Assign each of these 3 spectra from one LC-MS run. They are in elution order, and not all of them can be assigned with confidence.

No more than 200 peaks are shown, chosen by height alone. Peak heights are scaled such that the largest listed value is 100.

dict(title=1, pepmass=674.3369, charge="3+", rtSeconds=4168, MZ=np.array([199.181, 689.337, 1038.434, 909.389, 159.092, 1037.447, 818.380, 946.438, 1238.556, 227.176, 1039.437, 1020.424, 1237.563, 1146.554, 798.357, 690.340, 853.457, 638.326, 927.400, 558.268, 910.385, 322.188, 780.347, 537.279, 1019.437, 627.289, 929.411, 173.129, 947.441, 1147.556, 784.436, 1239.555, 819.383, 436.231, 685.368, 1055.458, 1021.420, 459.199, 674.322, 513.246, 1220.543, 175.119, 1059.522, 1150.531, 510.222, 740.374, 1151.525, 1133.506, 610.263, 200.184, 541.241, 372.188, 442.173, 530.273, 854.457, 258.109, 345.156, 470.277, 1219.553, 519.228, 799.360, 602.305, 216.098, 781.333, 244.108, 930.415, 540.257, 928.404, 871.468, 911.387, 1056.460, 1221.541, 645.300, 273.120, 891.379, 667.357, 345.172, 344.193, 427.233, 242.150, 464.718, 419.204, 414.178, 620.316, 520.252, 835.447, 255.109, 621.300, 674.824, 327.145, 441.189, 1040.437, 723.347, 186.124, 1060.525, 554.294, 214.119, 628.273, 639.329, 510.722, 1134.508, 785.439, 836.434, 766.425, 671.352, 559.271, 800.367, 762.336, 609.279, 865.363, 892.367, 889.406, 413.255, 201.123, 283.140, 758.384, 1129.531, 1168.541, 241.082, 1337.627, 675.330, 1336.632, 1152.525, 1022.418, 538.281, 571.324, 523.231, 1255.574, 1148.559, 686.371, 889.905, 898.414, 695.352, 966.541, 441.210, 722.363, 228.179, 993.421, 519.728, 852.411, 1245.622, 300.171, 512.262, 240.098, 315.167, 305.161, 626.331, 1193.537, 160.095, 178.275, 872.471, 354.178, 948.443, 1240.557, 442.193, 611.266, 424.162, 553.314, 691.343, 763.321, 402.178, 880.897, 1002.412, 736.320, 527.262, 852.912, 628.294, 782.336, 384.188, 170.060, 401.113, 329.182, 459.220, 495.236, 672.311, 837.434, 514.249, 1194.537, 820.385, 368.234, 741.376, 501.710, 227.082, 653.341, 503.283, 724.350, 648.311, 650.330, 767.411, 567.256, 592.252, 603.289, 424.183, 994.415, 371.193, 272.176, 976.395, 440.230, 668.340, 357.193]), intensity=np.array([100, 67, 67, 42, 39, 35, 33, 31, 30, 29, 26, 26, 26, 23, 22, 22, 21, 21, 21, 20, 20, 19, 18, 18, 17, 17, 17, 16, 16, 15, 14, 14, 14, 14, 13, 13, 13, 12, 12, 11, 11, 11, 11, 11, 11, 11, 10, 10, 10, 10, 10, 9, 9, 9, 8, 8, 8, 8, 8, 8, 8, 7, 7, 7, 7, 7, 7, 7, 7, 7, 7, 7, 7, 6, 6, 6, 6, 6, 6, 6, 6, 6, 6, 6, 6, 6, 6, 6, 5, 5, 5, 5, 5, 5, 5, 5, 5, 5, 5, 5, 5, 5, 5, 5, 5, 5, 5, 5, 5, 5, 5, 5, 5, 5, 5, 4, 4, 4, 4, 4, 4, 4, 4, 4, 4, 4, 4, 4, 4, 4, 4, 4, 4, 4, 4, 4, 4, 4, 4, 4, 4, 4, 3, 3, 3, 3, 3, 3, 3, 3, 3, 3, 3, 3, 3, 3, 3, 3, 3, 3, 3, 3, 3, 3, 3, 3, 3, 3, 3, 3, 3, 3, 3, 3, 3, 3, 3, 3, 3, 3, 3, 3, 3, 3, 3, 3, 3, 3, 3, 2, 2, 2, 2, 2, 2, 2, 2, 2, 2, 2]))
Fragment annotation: no assignments
ID: none found

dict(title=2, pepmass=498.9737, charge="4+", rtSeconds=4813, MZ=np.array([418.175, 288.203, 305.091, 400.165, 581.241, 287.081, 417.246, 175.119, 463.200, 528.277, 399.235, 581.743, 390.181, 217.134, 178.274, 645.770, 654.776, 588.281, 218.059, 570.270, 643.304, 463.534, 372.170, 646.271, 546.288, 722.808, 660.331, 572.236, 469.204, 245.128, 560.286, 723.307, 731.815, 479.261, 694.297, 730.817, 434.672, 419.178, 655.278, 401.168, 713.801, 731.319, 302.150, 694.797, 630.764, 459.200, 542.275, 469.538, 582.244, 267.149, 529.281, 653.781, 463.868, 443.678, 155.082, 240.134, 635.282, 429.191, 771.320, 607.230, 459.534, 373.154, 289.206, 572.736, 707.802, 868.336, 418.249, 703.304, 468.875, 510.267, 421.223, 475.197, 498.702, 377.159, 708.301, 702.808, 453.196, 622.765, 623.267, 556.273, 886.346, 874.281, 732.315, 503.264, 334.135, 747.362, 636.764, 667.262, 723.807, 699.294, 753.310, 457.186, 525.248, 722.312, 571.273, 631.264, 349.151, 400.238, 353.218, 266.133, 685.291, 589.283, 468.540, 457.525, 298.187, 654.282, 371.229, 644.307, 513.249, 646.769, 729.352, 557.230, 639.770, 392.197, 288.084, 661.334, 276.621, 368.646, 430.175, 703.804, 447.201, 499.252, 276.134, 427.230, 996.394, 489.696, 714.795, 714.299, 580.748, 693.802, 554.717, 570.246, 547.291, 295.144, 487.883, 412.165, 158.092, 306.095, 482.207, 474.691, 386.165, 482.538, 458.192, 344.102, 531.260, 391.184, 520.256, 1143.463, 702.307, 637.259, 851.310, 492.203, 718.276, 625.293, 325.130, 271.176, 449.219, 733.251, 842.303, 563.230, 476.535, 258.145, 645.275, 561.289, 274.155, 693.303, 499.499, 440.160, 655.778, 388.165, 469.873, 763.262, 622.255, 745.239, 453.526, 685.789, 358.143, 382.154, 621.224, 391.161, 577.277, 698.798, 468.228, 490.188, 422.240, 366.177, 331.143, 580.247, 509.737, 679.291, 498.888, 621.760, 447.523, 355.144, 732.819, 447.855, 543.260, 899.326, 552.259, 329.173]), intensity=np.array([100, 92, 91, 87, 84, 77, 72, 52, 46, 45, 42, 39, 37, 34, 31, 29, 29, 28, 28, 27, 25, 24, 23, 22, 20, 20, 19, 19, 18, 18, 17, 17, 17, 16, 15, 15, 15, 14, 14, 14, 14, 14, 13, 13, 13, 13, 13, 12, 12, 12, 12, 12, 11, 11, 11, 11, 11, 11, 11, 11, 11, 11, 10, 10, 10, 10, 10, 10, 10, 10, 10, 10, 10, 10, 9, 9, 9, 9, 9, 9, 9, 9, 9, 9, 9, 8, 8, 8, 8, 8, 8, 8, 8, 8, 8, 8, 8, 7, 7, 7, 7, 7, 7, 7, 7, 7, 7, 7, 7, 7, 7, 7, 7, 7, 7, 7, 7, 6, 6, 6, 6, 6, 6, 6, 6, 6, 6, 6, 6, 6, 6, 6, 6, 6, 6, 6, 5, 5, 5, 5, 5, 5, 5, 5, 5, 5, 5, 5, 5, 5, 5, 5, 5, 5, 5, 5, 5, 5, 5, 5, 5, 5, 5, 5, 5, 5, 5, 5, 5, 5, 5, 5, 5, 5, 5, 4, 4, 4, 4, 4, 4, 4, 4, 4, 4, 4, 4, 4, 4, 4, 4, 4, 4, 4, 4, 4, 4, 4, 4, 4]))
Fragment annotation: 155.082 -> int. GP; 158.092 -> y1-NH3; 175.119 -> y1; 217.134 -> int. PF-CO; 218.059 -> b2; 240.134 -> int. GSI-H2O; 245.128 -> int. PF; 258.145 -> int. GSI; 267.149 -> int. FF-CO; 271.176 -> y2-NH3; 276.134 -> int. FQ; 287.081 -> b3-H2O; 288.084 -> b3-H2O isotope; 288.203 -> y2; 289.206 -> y2 isotope; 295.144 -> int. FF; 302.150 -> int. GPF; 305.091 -> b3; 306.095 -> b3 isotope; 371.229 -> int. GSIL; 390.181 -> a4; 391.184 -> a4 isotope; 392.197 -> int. PFF; 399.235 -> y3-H2O; 400.165 -> b4-H2O; 400.238 -> y3-H2O isotope; 401.168 -> b4-H2O isotope; 417.246 -> y3; 418.175 -> b4; 418.249 -> y3 isotope; 419.178 -> b4 isotope; 434.672 -> y7-H2O++; 443.678 -> y7++; 449.219 -> int. GPFF; 503.264 -> a5; 513.249 -> b5-H2O; 520.256 -> int. PFFQ; 528.277 -> y4-H2O; 529.281 -> y4-H2O isotope; 531.260 -> b5; 546.288 -> y4; 547.291 -> y4 isotope; 560.286 -> a6; 561.289 -> a6 isotope; 570.270 -> b6-H2O; 571.273 -> b6-H2O isotope; 572.236 -> y9-H2O++; 572.736 -> y9-H2O++ isotope; 581.241 -> y9++; 581.743 -> y9++ isotope; 582.244 -> y9++ 2nd isotope; 588.281 -> b6; 589.283 -> b6 isotope; 643.304 -> y5-NH3; 644.307 -> y5-NH3 isotope; 645.770 -> y10-H2O++; 646.271 -> y10-H2O++ isotope; 646.769 -> y10-H2O++ 2nd isotope; 654.776 -> y10++; 655.278 -> y10++ isotope; 655.778 -> y10++ 2nd isotope; 660.331 -> y5; 661.334 -> y5 isotope; 694.297 -> y11-H2O++; 694.797 -> y11-H2O++ isotope; 703.304 -> y11++; 703.804 -> y11++ isotope; 722.808 -> y12-H2O++; 723.307 -> y12-H2O++ isotope; 723.807 -> y12-H2O++ 2nd isotope; 729.352 -> y6-H2O; 731.815 -> y12++; 732.315 -> y12++ isotope; 732.819 -> y12++ 2nd isotope; 747.362 -> y6; 868.336 -> y7-H2O; 886.346 -> y7; 996.394 -> y8-H2O; 1143.463 -> y9-H2O
ID: C[Carbamidomethyl]GSILGPFFQDSNEEIR and an aluminium ion in place of three protons (+23.958 Da), position not fixed by the fragments, high

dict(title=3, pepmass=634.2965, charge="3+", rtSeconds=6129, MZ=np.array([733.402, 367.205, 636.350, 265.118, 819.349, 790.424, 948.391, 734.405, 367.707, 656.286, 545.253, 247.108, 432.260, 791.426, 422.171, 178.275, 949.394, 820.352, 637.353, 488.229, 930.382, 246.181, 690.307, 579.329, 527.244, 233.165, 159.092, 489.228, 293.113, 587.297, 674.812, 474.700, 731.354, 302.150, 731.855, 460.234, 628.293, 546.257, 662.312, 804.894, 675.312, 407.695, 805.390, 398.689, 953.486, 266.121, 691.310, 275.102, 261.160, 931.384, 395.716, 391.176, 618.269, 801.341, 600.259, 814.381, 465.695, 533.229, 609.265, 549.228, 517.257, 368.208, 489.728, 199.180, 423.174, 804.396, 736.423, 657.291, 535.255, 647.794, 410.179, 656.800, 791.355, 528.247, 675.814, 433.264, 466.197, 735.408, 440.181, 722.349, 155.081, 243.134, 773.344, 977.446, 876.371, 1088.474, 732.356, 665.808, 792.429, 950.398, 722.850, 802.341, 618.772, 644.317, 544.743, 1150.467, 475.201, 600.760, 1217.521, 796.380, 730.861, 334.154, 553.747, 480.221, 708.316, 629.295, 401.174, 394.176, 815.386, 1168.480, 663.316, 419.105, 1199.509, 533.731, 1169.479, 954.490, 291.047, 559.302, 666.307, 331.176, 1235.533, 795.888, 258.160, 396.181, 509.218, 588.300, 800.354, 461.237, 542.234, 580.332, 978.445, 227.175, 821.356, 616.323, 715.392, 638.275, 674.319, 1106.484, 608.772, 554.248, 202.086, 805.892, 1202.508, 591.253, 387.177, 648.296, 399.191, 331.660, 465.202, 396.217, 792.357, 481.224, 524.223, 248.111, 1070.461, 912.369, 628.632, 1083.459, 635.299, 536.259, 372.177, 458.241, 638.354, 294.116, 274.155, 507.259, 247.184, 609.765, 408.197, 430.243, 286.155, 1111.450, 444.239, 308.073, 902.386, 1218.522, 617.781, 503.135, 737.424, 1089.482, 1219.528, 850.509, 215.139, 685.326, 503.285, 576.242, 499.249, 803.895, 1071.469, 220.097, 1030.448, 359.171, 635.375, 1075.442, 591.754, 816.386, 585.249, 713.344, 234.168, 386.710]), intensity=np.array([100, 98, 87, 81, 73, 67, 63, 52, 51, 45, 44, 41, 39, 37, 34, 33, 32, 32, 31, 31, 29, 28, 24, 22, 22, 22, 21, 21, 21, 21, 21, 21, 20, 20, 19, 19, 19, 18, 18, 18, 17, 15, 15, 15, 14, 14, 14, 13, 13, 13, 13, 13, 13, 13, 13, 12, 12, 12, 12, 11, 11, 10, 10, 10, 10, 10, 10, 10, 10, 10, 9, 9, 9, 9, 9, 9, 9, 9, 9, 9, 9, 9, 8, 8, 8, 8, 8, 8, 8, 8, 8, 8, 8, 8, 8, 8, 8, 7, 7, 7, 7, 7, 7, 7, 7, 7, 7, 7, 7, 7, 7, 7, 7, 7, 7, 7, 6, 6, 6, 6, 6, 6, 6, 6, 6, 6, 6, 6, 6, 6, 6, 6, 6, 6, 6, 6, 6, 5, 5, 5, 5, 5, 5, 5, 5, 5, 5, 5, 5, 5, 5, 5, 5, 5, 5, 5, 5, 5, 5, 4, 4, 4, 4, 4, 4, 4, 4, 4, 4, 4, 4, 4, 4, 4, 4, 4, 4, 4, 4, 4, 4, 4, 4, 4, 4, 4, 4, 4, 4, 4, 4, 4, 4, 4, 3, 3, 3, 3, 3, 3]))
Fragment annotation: 155.081 -> int. GP; 159.092 -> imm(W); 199.180 -> int. LL-CO; 215.139 -> int. LE-CO; 227.175 -> int. LL; 233.165 -> int. FL-CO; 234.168 -> int. FL-CO isotope; 243.134 -> int. LE; 246.181 -> y2; 247.184 -> y2 isotope; 258.160 -> int. WV-CO; 261.160 -> int. FL; 265.118 -> a2; 266.121 -> a2 isotope; 275.102 -> b2-H2O; 286.155 -> int. WV; 293.113 -> b2; 294.116 -> b2 isotope; 302.150 -> int. PGF; 334.154 -> int. FW; 359.171 -> int. GPGF; 367.205 -> y6++; 367.707 -> y6++ isotope; 368.208 -> y6++ 2nd isotope; 391.176 -> int. GFW; 395.716 -> y7++; 396.217 -> y7++ isotope; 422.171 -> b3-H2O; 423.174 -> b3-H2O isotope; 432.260 -> y3; 433.264 -> y3 isotope; 440.181 -> b3; 488.229 -> int. PGFW; 489.228 -> int. PGFW isotope; 503.135 -> int. EE[Cation:Al]YG; 503.285 -> int. FLLE; 509.218 -> int. LLEE[Cation:Al]; 535.255 -> b4-H2O; 536.259 -> b4-H2O isotope; 544.743 -> y9-H2O++; 553.747 -> y9++; 554.248 -> y9++ isotope; 579.329 -> y4; 580.332 -> y4 isotope; 587.297 -> int. PGFWV; 588.300 -> int. PGFWV isotope; 609.265 -> y10-H2O++; 609.765 -> y10-H2O++ isotope; 618.269 -> y10++; 618.772 -> y10++ isotope; 628.293 -> precursor-H2O+++; 628.632 -> precursor-H2O+++ isotope; 636.350 -> y5; 637.353 -> y5 isotope; 638.354 -> y5 2nd isotope; 665.808 -> y11-H2O++; 666.307 -> y11-H2O++ isotope; 674.812 -> y11++; 675.312 -> y11++ isotope; 675.814 -> y11++ 2nd isotope; 722.349 -> y12-H2O++; 722.850 -> y12-H2O++ isotope; 731.354 -> y12++; 731.855 -> y12++ isotope; 732.356 -> y12++ 2nd isotope; 733.402 -> y6; 734.405 -> y6 isotope; 735.408 -> y6 2nd isotope; 790.424 -> y7; 791.426 -> y7 isotope; 792.429 -> y7 2nd isotope; 795.888 -> y13-H2O++; 796.380 -> y13-NH3++; 804.894 -> y13++; 805.390 -> y13++ isotope; 805.892 -> y13++ 2nd isotope; 930.382 -> b7-H2O; 931.384 -> b7-H2O isotope; 948.391 -> b7; 949.394 -> b7 isotope; 950.398 -> b7 2nd isotope; 953.486 -> y8; 954.490 -> y8 isotope; 1083.459 -> a8; 1088.474 -> y9-H2O; 1089.482 -> y9-H2O isotope; 1106.484 -> y9; 1111.450 -> b8; 1150.467 -> b9-H2O; 1168.480 -> b9; 1169.479 -> b9 isotope; 1217.521 -> y10-H2O; 1218.522 -> y10-H2O isotope; 1219.528 -> y10-H2O 2nd isotope; 1235.533 -> y10
ID: EYFLLEEYGPGFWVK and an aluminium ion in place of three protons (+23.958 Da), position not fixed by the fragments, high

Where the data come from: The sample was prepared from Saccharomyces cerevisiae. Experimental condition: run type: fraction series; material: purified MCM2-7 double hexamer-Sld3/Sld7 protein complex; treatment: BS3 crosslinking; dose: 5 mM BS3; extract: tryptic peptides, size exclusion enriched crosslinked peptides; fraction: SEC fraction 10. Proteolytic enzyme: trypsin. The measurements were made on Orbitrap Fusion Lumos.